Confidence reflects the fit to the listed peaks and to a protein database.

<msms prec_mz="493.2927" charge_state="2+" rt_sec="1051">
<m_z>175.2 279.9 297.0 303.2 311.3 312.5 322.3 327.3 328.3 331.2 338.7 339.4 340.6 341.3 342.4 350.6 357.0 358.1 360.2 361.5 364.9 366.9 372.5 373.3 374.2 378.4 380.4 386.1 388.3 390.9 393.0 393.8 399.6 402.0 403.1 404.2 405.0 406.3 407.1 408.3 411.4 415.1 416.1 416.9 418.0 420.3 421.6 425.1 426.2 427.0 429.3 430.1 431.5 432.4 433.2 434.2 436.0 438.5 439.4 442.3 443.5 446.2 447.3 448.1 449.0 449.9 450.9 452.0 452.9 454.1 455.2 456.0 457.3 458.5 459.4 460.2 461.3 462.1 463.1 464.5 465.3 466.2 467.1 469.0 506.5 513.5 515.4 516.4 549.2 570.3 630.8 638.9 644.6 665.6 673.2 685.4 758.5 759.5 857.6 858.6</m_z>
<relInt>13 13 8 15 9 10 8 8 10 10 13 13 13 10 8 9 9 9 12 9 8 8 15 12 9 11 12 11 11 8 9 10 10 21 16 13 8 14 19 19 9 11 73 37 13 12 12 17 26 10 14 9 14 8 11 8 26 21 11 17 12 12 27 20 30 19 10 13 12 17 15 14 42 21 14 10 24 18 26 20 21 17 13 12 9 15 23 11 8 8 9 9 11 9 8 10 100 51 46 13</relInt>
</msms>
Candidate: KVNEVIQR [0.99]
Modifications: none; Monoisotopic mass: 984.5716 Da; Error: -0.8 ppm; Share of listed intensity explained: 22%; Protein match: Regulatory subunit of protein kinase a-like protein (TCDM_02777, V5DLV2); Residues: 84-91
Assigned peaks: 758.5: y6, 416.1: y3, 759.5: y6 M+1, 857.6: y7, 515.4: y4, 303.2: y2, 175.2: y1, 858.6: y7 M+1, 644.6: y5, 570.3: b5

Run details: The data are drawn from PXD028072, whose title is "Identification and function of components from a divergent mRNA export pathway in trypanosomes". The material is from Trypanosoma cruzi Dm28c. Experimental condition: strain: Dm28c; genotype: wild type. Proteins were proteolysed with trypsin. MS/MS acquired on LTQ Orbitrap XL ETD. Fragment masses are of low resolution, good to about 0.5 m/z.